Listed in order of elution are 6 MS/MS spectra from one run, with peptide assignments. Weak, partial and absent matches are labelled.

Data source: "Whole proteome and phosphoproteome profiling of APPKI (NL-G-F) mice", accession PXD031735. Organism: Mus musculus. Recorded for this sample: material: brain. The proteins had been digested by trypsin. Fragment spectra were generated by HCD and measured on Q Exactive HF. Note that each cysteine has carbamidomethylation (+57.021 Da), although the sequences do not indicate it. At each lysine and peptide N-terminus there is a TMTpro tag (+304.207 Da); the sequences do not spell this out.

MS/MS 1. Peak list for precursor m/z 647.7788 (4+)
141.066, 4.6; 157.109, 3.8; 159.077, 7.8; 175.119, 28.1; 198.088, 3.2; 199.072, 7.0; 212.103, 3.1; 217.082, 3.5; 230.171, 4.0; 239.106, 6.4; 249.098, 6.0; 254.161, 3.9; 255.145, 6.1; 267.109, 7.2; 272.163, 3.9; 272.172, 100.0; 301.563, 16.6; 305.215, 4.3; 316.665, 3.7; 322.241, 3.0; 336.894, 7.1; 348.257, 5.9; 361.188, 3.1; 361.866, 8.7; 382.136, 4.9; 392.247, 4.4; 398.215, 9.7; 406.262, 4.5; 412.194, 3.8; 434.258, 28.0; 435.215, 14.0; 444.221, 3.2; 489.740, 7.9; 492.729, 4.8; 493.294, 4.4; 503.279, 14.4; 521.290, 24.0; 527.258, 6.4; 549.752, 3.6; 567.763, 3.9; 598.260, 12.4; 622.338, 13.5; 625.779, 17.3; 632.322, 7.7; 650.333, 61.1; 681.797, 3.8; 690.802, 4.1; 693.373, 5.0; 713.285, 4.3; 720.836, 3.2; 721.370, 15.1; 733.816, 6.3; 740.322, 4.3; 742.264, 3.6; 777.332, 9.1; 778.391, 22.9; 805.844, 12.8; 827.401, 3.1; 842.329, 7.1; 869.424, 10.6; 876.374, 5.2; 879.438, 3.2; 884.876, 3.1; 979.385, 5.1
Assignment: ESEAGTGSSEHEDGEREGS(+79.97)PR as its M+1 isotope
Conf.: 99%
Alternatives: none in contention
Formula: C92[13C]7H157N30[15N]2O47P
Monoisotopic mass: 2586.0792 Da
Protein's organism: Mus musculus
Order taken from the database: G7-S19
Fragment annotation: {"y1": 175.12, "y2": 272.17, "b1": 434.26, "b2": 521.29, "b3": 650.33, "b4": 721.37, "b5": 778.39, "b6": 879.44, "y1-H2O": 157.11, "y2-H2O": 254.16, "y2-NH3": 255.15, "y4-H3PO4": 398.22, "y5-H3PO4": 527.26, "y8-H3PO4": 869.42, "y8-H3PO4 2+": 435.22, "y9-H3PO4 2+": 492.73, "y11-H3PO4 2+": 625.78, "y13-H3PO4 2+": 733.82, "y14-H3PO4 2+": 777.33, "y15-H3PO4 2+": 805.84, "y17-H3PO4 2+": 884.88, "b2-H2O": 503.28, "b3-H2O": 632.32, "a1": 406.26, "a2": 493.29, "a3": 622.34, "a4": 693.37, "int(GT-H2O)": 141.07, "int(GT)": 159.08, "int(SE-H2O)": 199.07, "int(SE)": 217.08, "int(EH-H2O)": 249.10, "int(EH)": 267.11, "int(HED)": 382.14, "cleaved tag": 305.22}

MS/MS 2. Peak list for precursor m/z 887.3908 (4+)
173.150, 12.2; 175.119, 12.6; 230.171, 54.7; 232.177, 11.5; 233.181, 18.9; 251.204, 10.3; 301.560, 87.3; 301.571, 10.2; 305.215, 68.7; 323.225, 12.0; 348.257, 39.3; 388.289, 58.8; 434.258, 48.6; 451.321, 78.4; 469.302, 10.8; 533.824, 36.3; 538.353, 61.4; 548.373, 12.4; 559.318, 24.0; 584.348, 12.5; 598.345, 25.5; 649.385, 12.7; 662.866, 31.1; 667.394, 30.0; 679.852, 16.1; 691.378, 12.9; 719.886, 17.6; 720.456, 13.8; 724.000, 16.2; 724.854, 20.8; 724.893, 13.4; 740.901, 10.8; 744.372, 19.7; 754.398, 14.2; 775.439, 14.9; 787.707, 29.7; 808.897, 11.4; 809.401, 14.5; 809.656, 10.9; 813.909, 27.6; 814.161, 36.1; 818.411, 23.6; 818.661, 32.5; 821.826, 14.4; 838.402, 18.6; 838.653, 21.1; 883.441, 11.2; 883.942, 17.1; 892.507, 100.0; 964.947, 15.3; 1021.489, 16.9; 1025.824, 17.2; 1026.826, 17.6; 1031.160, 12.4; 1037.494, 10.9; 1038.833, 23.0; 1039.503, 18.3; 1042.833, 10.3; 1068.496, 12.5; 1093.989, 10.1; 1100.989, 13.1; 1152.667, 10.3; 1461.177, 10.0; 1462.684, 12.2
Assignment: EKAEEEGGS(+79.97)EEEGS(+79.97)DRS(+79.97)PQESK
Conf.: 98%
Alternatives: none in contention
Formula: C117[13C]21H226N31[15N]6O64P3
Monoisotopic mass: 3545.5307 Da
Error: +1.0 ppm
Protein's organism: Mus musculus
Order taken from the database: K2-A3, S9-S17, P18-Q19
Fragment annotation: {"y1": 451.32, "y2": 538.35, "y3": 667.39, "y5": 892.51, "b1": 434.26, "b3 2+": 469.30, "b4 2+": 533.82, "b5 2+": 598.35, "b6 2+": 662.87, "b7 2+": 691.38, "b8 2+": 719.89, "y3-H2O": 649.39, "y7-H3PO4 2+": 559.32, "b9-H3PO4 2+": 754.40, "b11-H3PO4 2+": 883.44, "cleaved tag": 305.22, "b11-H3PO4 2+ isotope": 883.94}

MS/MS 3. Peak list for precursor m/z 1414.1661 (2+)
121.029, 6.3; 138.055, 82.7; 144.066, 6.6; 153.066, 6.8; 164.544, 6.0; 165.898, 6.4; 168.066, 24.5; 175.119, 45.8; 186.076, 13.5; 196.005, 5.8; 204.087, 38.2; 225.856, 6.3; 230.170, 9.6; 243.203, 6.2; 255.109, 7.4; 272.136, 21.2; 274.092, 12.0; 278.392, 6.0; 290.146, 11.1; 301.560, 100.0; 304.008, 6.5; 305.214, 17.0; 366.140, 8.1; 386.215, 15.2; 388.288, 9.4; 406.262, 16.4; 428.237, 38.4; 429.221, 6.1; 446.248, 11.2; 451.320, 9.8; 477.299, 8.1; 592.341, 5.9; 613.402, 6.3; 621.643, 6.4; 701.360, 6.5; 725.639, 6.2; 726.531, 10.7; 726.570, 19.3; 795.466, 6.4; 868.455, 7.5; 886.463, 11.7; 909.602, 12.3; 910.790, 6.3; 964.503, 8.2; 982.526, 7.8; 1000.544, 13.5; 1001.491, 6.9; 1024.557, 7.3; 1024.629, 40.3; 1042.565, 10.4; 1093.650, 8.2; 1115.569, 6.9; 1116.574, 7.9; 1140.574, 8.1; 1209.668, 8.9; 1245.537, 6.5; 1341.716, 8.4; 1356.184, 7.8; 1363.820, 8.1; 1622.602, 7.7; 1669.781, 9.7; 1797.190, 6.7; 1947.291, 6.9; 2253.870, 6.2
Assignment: TAKDSDDDDDVTVT(+79.97)VDRDR as its M+1 isotope
Conf.: 60%
Alternatives: TAKDSDDDDDVT(+79.97)VTVDRDR as its M+1 isotope - 35%
The site of the modification is ambiguous.
Protein's organism: Mus musculus
Fragment annotation (first sequence): {"y1": 175.12, "y2": 290.15, "y3": 446.25, "b1": 406.26, "b2": 477.30, "b3": 909.60, "b4": 1024.63, "b7": 1341.72, "y2-H2O": 272.14, "y3-H2O": 428.24, "y3-NH3": 429.22, "y9-H3PO4": 1042.57, "b5-H2O": 1093.65, "b6-NH3": 1209.67, "b10-NH3": 1669.78, "cleaved tag": 305.21}

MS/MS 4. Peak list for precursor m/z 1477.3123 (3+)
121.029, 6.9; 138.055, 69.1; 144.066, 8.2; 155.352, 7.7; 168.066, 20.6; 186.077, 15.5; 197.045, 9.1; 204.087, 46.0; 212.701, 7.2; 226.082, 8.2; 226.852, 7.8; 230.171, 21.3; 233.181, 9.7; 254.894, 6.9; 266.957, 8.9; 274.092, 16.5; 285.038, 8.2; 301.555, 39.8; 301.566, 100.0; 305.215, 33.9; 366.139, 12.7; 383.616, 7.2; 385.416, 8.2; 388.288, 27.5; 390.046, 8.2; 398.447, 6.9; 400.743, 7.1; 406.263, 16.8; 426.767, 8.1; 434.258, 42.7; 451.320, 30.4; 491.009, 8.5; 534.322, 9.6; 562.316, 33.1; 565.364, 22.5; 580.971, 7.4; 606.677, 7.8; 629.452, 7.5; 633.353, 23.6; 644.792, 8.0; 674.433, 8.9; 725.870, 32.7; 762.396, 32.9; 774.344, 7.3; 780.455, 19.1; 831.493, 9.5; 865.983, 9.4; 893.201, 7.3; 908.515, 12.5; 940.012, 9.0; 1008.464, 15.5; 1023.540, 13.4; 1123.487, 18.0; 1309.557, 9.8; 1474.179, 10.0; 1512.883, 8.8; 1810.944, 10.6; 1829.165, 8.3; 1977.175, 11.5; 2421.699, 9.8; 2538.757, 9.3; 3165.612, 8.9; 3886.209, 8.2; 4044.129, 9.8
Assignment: EQAEMDDADNS(+79.97)EKSVNEENGEVS(+79.97)EDQSQNK as its M+2 isotope
Conf.: 20%
Alternatives: EQAEMDDADNSEKS(+79.97)VNEENGEVS(+79.97)EDQSQNK as its M+2 isotope - 20%; EQAEMDDADNS(+79.97)EKSVNEEN(+0.98)GEVS(+79.97)EDQSQNK as its M+1 isotope - 20%; EQAEMDDADNS(+79.97)EKS(+79.97)VNEENGEVSEDQSQNK as its M+2 isotope - 20%
Fragment annotation (first sequence): {"y1": 451.32, "y2": 565.36, "y4": 780.46, "y5": 908.52, "y6": 1023.54, "y10 2+": 774.34, "b1": 434.26, "b2": 562.32, "b3": 633.35, "b4": 762.40, "b6": 1008.46, "b7": 1123.49, "b9": 1309.56, "a1": 406.26, "a2": 534.32, "cleaved tag": 305.22}

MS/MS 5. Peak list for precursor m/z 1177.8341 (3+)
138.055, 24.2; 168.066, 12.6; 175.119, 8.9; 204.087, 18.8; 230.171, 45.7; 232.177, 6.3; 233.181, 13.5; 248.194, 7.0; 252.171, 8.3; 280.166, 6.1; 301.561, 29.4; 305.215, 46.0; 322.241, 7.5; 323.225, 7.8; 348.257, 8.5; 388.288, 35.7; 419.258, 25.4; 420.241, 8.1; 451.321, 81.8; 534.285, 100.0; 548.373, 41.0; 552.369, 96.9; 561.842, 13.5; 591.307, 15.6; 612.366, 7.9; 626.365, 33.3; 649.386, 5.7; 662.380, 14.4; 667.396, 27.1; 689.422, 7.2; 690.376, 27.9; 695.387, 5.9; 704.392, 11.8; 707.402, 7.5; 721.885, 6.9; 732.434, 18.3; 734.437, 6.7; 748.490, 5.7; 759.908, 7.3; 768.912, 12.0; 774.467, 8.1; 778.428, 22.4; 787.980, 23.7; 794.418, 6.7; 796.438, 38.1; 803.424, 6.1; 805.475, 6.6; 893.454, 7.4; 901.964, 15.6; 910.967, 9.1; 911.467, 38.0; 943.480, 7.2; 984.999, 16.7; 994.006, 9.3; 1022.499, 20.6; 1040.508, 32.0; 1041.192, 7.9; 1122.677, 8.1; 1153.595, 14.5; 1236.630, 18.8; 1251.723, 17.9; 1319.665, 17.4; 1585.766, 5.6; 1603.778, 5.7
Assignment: NDGVKESS(+79.97)ES(+79.97)T(+79.97)NTT(+79.97)IEDEDTK
Conf.: 25%
Alternatives: NDGVKESS(+79.97)ES(+79.97)TNT(+79.97)T(+79.97)IEDEDTK - 15%; NDGVKES(+79.97)SES(+79.97)T(+79.97)NTT(+79.97)IEDEDTK - 15%; NDGVKESS(+79.97)EST(+79.97)NT(+79.97)T(+79.97)IEDEDTK - 15%
The site of the modification is ambiguous.
Fragment annotation (first sequence): {"y1": 451.32, "y2": 552.37, "y3": 667.40, "y4": 796.44, "y5": 911.47, "y6": 1040.51, "y7": 1153.60, "b1": 419.26, "b2": 534.29, "b3": 591.31, "b4": 690.38, "b5": 1122.68, "b5 2+": 561.84, "b6": 1251.72, "b6 2+": 626.37, "y3-H2O": 649.39, "y4-H2O": 778.43, "y5-H2O": 893.45, "y6-H2O": 1022.50, "y8-H3PO4": 1236.63, "b8-H3PO4 2+": 704.39, "b9-H3PO4 2+": 768.91, "a4": 662.38, "cleaved tag": 305.22}

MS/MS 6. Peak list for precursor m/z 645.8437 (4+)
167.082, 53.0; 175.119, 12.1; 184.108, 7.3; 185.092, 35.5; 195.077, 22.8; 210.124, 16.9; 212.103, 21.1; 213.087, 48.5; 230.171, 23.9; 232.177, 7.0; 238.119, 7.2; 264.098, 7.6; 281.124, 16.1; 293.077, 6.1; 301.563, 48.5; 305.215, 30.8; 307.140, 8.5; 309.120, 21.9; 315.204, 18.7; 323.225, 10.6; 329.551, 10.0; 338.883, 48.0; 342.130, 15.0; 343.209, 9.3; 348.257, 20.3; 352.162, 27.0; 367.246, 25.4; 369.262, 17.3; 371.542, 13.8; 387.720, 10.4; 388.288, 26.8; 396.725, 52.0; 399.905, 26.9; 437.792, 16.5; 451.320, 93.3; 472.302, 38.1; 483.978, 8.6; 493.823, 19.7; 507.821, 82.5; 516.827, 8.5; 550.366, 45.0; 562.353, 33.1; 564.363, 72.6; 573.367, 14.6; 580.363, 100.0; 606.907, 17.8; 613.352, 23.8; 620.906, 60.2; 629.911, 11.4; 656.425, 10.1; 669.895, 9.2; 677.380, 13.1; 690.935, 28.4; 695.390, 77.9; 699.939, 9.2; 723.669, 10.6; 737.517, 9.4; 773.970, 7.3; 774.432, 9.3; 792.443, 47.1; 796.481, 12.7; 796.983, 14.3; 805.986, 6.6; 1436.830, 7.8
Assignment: KHS(+79.97)AILAS(+79.97)PNPDEK as its M+1 isotope
Conf.: 98%
Alternatives: none in contention
Formula: C89[13C]21H184N22[15N]6O37P2
Monoisotopic mass: 2578.3379 Da
Protein's organism: Mus musculus
Order taken from the database: S3-A4, A7-N10
Fragment annotation: {"y1": 451.32, "y2": 580.36, "y3": 695.39, "y4": 792.44, "y4 2+": 396.73, "b1": 737.52, "b1 2+": 369.26, "b2 2+": 437.79, "b4 3+": 371.54, "b5 2+": 613.35, "b6 2+": 669.90, "y2-H2O": 562.35, "y3-H2O": 677.38, "y4-H2O": 774.43, "y4-H2O 2+": 387.72, "b3-H3PO4 2+": 472.30, "b4-H3PO4 2+": 507.82, "b5-H3PO4 2+": 564.36, "b6-H3PO4 2+": 620.91, "b7-H3PO4 2+": 656.43, "int(PN-CO)": 184.11, "int(PD-CO)": 185.09, "int(PN)": 212.10, "int(PD)": 213.09, "int(PDE)": 342.13, "cleaved tag": 305.22}